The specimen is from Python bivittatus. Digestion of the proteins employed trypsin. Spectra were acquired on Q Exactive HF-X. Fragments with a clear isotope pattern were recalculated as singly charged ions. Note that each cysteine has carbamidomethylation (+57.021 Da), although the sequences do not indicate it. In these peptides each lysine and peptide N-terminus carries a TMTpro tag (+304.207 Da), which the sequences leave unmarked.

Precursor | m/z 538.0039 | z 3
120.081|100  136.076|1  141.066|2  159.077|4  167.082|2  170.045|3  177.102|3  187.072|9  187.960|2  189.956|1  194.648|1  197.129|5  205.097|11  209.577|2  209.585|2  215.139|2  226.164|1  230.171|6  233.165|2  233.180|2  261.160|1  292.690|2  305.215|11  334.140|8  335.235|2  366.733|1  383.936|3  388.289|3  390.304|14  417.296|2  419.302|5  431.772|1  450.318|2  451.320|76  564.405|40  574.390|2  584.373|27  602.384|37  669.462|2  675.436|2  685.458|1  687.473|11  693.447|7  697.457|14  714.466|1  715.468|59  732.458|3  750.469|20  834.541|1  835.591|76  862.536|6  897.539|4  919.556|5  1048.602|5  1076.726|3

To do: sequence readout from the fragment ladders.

The precursor has m/z 538.0039 and charge 3+, which gives a neutral mass of 1610.990 Da.

y series, read from the C-terminus, starting from water plus a proton (19.018):
y1 451.320: +432.302 = K(+304.21)
y2 564.405: +113.085 = L/I
y3 693.447: +129.042 = E
y4 750.469: +57.022 = G
y5 897.539: +147.070 = F
MH+ - last y ion: 714.46 = a gap of unknown composition

From a start of one proton (1.007), the b ions read from the N-terminal end:
b ion 602.384: +601.377 = a gap of unknown composition
b ion 715.468: +113.084 = L/I
b ion 862.536: +147.068 = F
b ion 919.556: +57.020 = G
b ion 1048.602: +129.046 = E
(MH+ - H2O) less the final b ion: 545.38 = a gap that fits K(+304.21) + L/I (order open)

These steps get as far as [601.377 Da]LFGELK, leaving the gaps open. Read L as L or I.

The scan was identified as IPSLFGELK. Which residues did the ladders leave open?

[TMTpro]-IPS weighs 601.376, for the gap of 601.377.
Peptide mass: 1610.989 Da (calculated).

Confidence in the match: 0.99
Peak annotations: 120.081 is F immonium; 451.320 is y(1); 715.468 is b(4); 564.405 is y(2); 602.384 is b(3); 584.373 is b(3)-H2O; 750.469 is y(4); 697.457 is b(4)-H2O; 390.304 is a(1); 205.097 is internal-FG; 305.215 is whole tag; 687.473 is a(4); 187.072 is internal-GE; 334.140 is internal-FGE; 693.447 is y(3); 862.536 is b(5); 1048.602 is b(7); 919.556 is b(6); 159.077 is internal-GE-CO; 897.539 is y(5); 177.102 is internal-FG-CO; 732.458 is y(4)-H2O; 574.390 is a(3); 675.436 is y(3)-H2O; 233.165 is internal-LF-CO; 261.160 is internal-LF; 226.164 is y(1)(2+); 366.733 is y(4)-H2O(2+); 834.541 is a(5)